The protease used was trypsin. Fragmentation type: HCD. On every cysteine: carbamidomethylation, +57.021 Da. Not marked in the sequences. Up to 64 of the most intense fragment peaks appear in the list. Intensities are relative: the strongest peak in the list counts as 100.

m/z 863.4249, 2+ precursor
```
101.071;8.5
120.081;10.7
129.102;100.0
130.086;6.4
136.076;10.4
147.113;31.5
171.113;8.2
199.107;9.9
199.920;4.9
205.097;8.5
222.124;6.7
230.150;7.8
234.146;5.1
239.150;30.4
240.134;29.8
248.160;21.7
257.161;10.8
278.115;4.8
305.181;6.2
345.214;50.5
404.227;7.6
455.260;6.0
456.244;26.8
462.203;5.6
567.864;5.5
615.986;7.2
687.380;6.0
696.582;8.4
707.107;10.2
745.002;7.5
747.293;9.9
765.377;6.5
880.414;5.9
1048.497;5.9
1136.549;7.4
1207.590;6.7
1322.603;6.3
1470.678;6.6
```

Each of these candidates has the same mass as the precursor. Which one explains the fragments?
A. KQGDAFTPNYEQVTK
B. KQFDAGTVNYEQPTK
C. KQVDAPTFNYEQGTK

Option: B; peptide: KQFDAGTVNYEQPTK.

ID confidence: confident, 99%
Matched peaks: y1 = 147.113 | y2 = 248.160 | y3 = 345.214 | y6 = 765.377 | y10 = 1136.549 | y11 = 1207.590 | y12 = 1322.603 | b2 = 257.161 | b3 = 404.227 | y1-H2O = 129.102 | y1-NH3 = 130.086 | y2-H2O = 230.150 | y4-H2O = 455.260 | y4-NH3 = 456.244 | b2-H2O = 239.150 | b2-NH3 = 240.134 | internal PT-CO = 171.113 | internal PT = 199.107 | internal NY = 278.115 | imm. Q = 101.071 | imm. F = 120.081 | imm. Y = 136.076